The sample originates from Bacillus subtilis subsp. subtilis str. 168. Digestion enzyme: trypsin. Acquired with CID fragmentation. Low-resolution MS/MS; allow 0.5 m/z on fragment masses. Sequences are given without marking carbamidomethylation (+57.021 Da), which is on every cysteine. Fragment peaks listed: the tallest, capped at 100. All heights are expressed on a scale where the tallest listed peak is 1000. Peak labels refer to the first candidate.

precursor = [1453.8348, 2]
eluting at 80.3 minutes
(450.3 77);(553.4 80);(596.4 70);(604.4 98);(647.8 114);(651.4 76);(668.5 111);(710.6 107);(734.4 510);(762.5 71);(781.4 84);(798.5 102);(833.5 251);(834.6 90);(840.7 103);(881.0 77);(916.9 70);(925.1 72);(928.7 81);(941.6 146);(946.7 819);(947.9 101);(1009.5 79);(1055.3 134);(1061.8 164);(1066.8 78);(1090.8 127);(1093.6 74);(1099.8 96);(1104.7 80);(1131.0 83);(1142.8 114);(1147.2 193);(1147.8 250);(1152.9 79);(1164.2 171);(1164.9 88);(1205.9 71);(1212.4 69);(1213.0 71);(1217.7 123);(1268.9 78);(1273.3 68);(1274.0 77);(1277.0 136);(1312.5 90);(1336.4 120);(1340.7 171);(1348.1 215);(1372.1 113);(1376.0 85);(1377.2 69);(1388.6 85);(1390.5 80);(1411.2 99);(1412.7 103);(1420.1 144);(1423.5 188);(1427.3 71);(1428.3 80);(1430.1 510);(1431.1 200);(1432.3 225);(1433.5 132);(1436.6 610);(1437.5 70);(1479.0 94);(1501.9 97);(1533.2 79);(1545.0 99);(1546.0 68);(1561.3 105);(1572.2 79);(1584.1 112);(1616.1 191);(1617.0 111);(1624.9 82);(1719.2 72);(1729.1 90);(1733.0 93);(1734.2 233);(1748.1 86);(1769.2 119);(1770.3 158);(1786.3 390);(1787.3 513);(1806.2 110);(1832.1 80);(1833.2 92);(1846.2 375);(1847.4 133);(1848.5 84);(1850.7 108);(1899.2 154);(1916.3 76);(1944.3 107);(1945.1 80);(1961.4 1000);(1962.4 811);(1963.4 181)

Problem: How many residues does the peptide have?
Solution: Peptide length = 28 residues.

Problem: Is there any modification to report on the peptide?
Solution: No reportable modification.

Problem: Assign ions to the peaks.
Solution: y7 = 734.4 | y8 +V = 833.5 | y9 +I = 946.7 | y10 +D = 1061.8 | y13 +RIV = 1430.1 | y14 +D = 1545.0 | y16 +LA = 1729.1 | y17 +G = 1786.3 | y18 +I = 1899.2 | y20^2 +PL = 1055.3 | y21^2 +A = 1090.8 | y26^2 = 1340.7 | b8 = 798.5 | b18 = 1846.2 | b19 +D = 1961.4 | b22^2 +IVS = 1131.0 | y9-H2O = 928.7 | y11-H2O = 1142.8 | b6-H2O = 596.4 | b7-NH3 = 710.6 | b8-NH3 = 781.4 | b11-NH3 = 1104.7 | b19-NH3 = 1944.3 | a11 = 1093.6 | a17 = 1719.2 | y15 or b16-H2O = 1616.1 | y8 isotope = 834.6 | y13 isotope = 1431.1 | y14 isotope = 1546.0 | y17 isotope = 1787.3 | b18 isotope = 1847.4 | b19-NH3 isotope = 1945.1 | b19 isotope = 1962.4

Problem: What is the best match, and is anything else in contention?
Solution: LNGSIELAPLIGLADRIVDIVSTGQTLK
Match confidence: confident, 99%

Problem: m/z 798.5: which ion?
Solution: m/z 798.5 is b8: the first 8 residues (LNGSIELA), charge 1+.

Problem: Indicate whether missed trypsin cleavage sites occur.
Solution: The missed-cleavage count is 1, with no cut after R16.

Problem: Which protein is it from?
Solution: ATP phosphoribosyltransferase (hisG, O34520), residues 138 to 165.

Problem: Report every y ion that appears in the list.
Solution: y7, y8, y9, y10, y13, y14, y16, y17, y18, y20, y21 and y26.